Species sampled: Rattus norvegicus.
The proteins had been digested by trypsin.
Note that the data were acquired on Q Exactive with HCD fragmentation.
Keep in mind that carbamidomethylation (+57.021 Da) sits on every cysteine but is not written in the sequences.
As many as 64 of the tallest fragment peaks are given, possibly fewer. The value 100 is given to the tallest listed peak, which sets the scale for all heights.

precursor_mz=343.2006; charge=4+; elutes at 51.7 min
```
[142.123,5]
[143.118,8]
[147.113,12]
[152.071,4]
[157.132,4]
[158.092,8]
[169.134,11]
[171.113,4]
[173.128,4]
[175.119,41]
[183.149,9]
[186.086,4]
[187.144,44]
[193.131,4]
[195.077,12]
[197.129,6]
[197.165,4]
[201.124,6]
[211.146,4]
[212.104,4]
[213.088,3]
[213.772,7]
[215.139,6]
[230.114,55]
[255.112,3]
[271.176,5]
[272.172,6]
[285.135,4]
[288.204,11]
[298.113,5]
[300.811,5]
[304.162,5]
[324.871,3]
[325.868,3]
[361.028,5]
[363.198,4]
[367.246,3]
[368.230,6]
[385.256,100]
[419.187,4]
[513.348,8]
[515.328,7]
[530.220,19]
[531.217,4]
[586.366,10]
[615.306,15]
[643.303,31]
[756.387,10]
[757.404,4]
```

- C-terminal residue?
  Arginine (R)

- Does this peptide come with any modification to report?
  No.

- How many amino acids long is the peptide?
  It has 11 residues.

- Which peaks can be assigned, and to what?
  158.092 = y1-NH3; 175.119 = y1; 183.149 = internal PI-CO; 187.144 = a2; 193.131 = y3^2; 197.129 = b2-H2O; 211.146 = internal PI; 215.139 = b2; 271.176 = y2-NH3; 288.204 = y2; 367.246 = y3-H2O; 368.230 = y3-NH3; 385.256 = y3; 513.348 = y4; 530.220 = internal DREE; 615.306 = b5

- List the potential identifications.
  * TLDREELKPIR	99%

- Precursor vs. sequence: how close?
  The m/z calculates to 343.2004, so the error is +0.6 ppm.